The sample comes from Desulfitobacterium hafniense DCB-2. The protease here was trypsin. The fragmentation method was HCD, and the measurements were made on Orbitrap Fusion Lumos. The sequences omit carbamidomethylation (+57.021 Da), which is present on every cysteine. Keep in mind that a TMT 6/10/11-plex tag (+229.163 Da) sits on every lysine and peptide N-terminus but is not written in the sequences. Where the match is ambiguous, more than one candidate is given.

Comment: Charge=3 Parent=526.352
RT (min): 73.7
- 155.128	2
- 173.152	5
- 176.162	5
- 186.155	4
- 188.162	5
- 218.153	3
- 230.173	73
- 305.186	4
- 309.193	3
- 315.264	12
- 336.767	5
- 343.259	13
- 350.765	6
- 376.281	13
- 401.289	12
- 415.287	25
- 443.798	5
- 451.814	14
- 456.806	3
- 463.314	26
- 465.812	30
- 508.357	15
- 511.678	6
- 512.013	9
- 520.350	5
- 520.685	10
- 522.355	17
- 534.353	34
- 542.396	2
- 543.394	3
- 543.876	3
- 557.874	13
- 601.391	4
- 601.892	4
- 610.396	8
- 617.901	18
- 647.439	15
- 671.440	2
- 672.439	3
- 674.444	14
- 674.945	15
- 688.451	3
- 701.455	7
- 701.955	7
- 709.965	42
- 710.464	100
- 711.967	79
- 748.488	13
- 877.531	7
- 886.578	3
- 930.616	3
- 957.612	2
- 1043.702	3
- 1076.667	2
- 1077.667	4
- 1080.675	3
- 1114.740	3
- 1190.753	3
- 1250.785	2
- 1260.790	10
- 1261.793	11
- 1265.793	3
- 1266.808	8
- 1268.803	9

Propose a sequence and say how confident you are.
- IKETLASK, probability 0.99

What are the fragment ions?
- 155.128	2 [?]
- 173.152	5 [?]
- 176.162	5 [?]
- 186.155	4 [?]
- 188.162	5 [?]
- 218.153	3 [?]
- 230.173	73 [intact tag]
- 305.186	4 [?]
- 309.193	3 [?]
- 315.264	12 [a1]
- 336.767	5 [?]
- 343.259	13 [b1]
- 350.765	6 [b2 2+]
- 376.281	13 [y1]
- 401.289	12 [?]
- 415.287	25 [b3 2+]
- 443.798	5 [?]
- 451.814	14 [?]
- 456.806	3 [b4-H2O 2+]
- 463.314	26 [y2]
- 465.812	30 [b4 2+]
- 508.357	15 [?]
- 511.678	6 [?]
- 512.013	9 [?]
- 520.350	5 [precursor-H2O 3+]
- 520.685	10 [?]
- 522.355	17 [b5 2+]
- 534.353	34 [y3]
- 542.396	2 [?]
- 543.394	3 [?]
- 543.876	3 [?]
- 557.874	13 [b6 2+]
- 601.391	4 [b7 2+]
- 601.892	4 [b7 2+ isotope]
- 610.396	8 [?]
- 617.901	18 [y7 2+]
- 647.439	15 [y4]
- 671.440	2 [?]
- 672.439	3 [?]
- 674.444	14 [?]
- 674.945	15 [?]
- 688.451	3 [?]
- 701.455	7 [?]
- 701.955	7 [?]
- 709.965	42 [?]
- 710.464	100 [?]
- 711.967	79 [?]
- 748.488	13 [y5]
- 877.531	7 [y6]
- 886.578	3 [?]
- 930.616	3 [b4]
- 957.612	2 [?]
- 1043.702	3 [b5]
- 1076.667	2 [?]
- 1077.667	4 [?]
- 1080.675	3 [?]
- 1114.740	3 [b6]
- 1190.753	3 [?]
- 1250.785	2 [?]
- 1260.790	10 [?]
- 1261.793	11 [?]
- 1265.793	3 [?]
- 1266.808	8 [?]
- 1268.803	9 [?]

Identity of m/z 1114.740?
For m/z 1114.740, the assignment is b6: the first 6 residues (IKETLA), charge 1+.